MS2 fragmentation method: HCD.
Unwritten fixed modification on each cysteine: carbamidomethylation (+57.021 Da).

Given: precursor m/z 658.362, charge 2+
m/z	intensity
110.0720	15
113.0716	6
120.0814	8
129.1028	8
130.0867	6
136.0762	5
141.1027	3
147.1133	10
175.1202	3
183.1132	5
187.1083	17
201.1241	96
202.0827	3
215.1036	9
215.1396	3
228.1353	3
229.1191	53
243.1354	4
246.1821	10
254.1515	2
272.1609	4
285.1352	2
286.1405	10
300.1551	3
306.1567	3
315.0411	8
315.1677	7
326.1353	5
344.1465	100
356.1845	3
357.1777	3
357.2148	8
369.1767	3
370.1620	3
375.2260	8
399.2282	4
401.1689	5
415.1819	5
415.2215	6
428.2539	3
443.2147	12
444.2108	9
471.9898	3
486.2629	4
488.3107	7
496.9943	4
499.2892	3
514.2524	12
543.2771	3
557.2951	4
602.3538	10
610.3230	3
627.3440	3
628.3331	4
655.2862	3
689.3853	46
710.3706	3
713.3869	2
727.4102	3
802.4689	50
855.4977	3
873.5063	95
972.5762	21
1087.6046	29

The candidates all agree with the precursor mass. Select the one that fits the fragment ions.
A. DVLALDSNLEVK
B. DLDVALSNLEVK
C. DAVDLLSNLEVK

Best fit: B
Matched fragment ions of the b and y series: 9 for A, 14 for B and 11 for C.

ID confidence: 99%
Ions assigned: 129.1028 (y1-H2O); 130.0867 (y1-NH3); 147.1133 (y1); 187.1083 (int(DV-CO)); 201.1241 (a2); 202.0827 (int(SN)); 215.1036 (int(DV)); 215.1396 (int(LE-CO)); 228.1353 (int(NL)); 229.1191 (b2); 243.1354 (int(LE)); 246.1821 (y2); 254.1515 (int(ALS-H2O)); 272.1609 (int(ALS)); 286.1405 (int(DVA)); 315.1677 (int(LSN)); 326.1353 (b3-H2O); 344.1465 (b3); 357.1777 (int(NLE)); 357.2148 (y3-H2O); 375.2260 (y3); 399.2282 (int(LDVA)); 415.2215 (a4); 428.2539 (y8-H2O²⁺); 443.2147 (b4); 444.2108 (int(SNLE)); 488.3107 (y4); 514.2524 (b5); 602.3538 (y5); 689.3853 (y6); 802.4689 (y7); 855.4977 (y8-H2O); 873.5063 (y8); 972.5762 (y9); 1087.6046 (y10)